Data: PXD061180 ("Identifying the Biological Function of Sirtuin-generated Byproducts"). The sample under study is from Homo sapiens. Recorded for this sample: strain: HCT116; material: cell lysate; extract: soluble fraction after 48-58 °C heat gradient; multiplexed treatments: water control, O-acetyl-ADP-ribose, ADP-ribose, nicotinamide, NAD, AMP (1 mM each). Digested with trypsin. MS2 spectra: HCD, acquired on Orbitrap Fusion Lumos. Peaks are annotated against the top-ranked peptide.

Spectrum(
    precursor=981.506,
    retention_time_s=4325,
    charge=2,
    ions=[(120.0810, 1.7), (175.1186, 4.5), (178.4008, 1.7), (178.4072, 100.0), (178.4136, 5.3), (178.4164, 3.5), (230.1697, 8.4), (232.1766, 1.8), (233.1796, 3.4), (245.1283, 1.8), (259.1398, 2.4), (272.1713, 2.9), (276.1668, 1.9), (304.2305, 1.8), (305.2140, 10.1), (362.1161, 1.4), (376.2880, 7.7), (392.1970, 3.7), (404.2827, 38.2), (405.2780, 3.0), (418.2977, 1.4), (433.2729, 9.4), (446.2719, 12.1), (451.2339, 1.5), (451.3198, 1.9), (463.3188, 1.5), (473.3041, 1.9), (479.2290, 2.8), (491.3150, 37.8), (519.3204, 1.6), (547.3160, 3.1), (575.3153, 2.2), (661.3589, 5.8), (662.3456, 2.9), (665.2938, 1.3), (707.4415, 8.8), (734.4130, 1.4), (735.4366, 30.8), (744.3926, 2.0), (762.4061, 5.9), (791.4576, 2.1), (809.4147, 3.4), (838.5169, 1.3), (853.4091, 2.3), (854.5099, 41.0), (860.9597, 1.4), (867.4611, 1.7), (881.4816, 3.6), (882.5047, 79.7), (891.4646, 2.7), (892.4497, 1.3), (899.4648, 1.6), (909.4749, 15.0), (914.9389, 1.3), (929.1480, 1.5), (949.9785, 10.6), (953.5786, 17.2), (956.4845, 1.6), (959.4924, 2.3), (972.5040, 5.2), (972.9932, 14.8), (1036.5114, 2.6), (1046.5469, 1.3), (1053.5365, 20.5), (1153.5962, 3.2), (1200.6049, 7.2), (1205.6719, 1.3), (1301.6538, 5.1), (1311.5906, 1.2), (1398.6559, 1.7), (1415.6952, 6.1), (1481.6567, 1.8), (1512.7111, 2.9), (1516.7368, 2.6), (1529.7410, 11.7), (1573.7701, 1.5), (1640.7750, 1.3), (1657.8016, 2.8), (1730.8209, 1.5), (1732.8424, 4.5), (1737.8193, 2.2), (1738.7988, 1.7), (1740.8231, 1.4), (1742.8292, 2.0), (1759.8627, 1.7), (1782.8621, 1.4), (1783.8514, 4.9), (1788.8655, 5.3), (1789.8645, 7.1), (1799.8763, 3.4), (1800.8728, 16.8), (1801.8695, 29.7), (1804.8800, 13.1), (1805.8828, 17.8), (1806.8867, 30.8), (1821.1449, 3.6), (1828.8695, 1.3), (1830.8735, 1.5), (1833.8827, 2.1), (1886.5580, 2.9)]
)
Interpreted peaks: y1 +R = 175.1186; y2 +T = 276.1668; y4 +GI = 446.2719; y5 +E = 575.3153; y6 +S = 662.3456; y7 +F = 809.4147; y8 +F = 956.4845; y9 +P = 1053.5365; y10 +F = 1200.6049; y11 +T = 1301.6538; y12 +N = 1415.6952; y13 +N = 1529.7410; b1 +(tmtpro)-Q = 433.2729; b2 +N = 547.3160; b3 +N = 661.3589; b4 +T = 762.4061; b5 +F = 909.4749; b7 +PF = 1153.5962; b10 +FSE = 1516.7368; b11 +G = 1573.7701; y2-NH3 = 259.1398; y9-NH3 = 1036.5114; y13-NH3 = 1512.7111; b4-H2O = 744.3926; b5-H2O = 891.4646; b5-NH3 = 892.4497; a1 = 405.2780; a2 = 519.3204; a4 = 734.4130; a5 = 881.4816; precursor-H2O++ = 972.5040; precursor-NH3++ = 972.9932; internal FPF = 392.1970; internal PFFS = 479.2290; internal PFFSEG = 665.2938; imm F = 120.0810; intact tag = 305.2140
Top hit: (tmtpro)-QNNTFPFFSEGITR 99%
Explained intensity: 24%
Precursor neutral mass: 1960.997 Da
Residues the ladder does not order: none